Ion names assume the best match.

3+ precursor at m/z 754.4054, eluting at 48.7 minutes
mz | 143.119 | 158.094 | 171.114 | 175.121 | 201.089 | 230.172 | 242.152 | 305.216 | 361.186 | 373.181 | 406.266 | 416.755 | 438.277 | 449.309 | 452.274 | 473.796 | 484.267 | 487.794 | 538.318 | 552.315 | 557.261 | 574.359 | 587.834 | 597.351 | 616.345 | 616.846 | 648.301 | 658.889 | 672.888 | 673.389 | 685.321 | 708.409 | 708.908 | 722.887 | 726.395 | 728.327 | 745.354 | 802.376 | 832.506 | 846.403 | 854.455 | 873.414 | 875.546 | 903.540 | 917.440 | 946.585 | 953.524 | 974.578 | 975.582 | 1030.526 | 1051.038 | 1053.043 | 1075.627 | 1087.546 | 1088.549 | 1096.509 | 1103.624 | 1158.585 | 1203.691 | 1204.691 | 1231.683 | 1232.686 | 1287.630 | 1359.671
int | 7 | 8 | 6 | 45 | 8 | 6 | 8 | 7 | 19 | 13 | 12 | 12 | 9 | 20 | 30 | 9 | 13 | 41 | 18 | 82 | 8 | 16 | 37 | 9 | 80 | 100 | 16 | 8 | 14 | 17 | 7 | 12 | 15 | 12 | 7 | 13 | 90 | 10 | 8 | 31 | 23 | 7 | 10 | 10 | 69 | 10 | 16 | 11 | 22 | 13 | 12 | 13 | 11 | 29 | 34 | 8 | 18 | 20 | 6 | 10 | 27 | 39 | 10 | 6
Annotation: y1 +R 175.121; y3 +GE 361.186; y6 +GTE 648.301; y7 +P 745.354; y7²⁺ 373.181; y8 +T 846.403; y9 +A 917.440; y10 +I 1030.526; y11 +G 1087.546; y12 +A 1158.585; y13 +E 1287.630; b6 832.506; b6²⁺ 416.755; b7 +A 903.540; b7²⁺ 452.274; b8 +A 974.578; b8²⁺ 487.794; b9 +E 1103.624; b9²⁺ 552.315; b10²⁺ +A 587.834; b11 +G 1231.683; b11²⁺ 616.345; b12²⁺ +I 672.888; b13²⁺ +A 708.409; y1-NH3 158.094; y7-NH3 728.327; a7 875.546; a8 946.585; a9 1075.627; a11 1203.691; internal GI-CO 143.119; internal GI 171.114; internal AE 201.089; internal AGI 242.152; cleaved tag 305.216; b11²⁺ 13C 616.846; b12²⁺ 13C 673.389; b13²⁺ 13C 708.908; y11 13C 1088.549; b11 13C 1232.686
Candidate: (tmtpro)-RAAAASAAEAGIATPGTEGER
Conf.: 99%
Modifications: a TMTpro tag on the N-terminus; Calculated monoisotopic mass: 2260.1732 Da; Explained intensity: 79%; Backbone bonds with an ion: 12 of 20; Residues the ladder does not order: R1-S6, G16-E18, G19-E20

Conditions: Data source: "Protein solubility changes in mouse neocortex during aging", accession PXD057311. Source species: Mus musculus. Recorded for this sample: run type: fraction series; material: neocortex; fraction: basic pH fraction 42. Protein cleavage by trypsin. Instrument: Orbitrap Exploris 480, HCD.